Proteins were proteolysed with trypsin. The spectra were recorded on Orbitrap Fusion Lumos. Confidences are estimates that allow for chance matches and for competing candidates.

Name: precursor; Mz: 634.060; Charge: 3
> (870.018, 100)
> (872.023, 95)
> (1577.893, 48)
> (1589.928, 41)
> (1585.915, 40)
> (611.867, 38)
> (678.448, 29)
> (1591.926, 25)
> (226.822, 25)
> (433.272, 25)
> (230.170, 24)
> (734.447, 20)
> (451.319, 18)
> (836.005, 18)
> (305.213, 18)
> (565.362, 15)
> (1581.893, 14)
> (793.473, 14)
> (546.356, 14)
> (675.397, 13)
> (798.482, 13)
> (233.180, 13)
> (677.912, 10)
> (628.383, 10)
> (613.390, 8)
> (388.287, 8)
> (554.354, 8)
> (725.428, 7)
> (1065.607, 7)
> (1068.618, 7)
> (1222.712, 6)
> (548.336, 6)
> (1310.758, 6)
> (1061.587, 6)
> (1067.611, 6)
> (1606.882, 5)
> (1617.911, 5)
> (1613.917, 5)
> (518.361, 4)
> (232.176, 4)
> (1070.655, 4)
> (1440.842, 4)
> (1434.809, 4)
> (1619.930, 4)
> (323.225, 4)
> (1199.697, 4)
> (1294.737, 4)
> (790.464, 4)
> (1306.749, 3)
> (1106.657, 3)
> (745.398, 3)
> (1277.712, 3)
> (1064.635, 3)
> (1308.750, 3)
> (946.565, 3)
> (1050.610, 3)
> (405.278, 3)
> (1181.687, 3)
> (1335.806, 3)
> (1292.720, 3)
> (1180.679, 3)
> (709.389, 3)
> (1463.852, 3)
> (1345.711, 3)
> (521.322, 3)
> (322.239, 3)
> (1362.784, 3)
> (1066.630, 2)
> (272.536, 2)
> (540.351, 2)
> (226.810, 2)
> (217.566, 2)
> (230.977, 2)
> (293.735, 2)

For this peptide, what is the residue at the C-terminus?
Lysine (K).

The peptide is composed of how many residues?
Peptide length = 8 residues.

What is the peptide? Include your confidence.
[TMTpro]-QIEK[TMTpro]DLNK[TMTpro] (firm, 99%)

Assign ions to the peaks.
305.213 [cleaved tag] | 405.278 [a1] | 433.272 [b1] | 451.319 [y1] | 518.361 [a2] | 546.356 [b2] | 548.336 [y2-NH3] | 554.354 [b4++] | 565.362 [y2] | 611.867 [b5++] | 613.390 [y5++] | 628.383 [prec-NH3+++] | 675.397 [b3] | 677.912 [y6++] | 678.448 [y3] | 725.428 [b7++] | 734.447 [y7++] | 790.464 [internal IEK[TMTpro]D] | 793.473 [y4] | 1335.806 [b6]

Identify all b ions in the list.
b1, b2, b3, b4, b5, b6 and b7.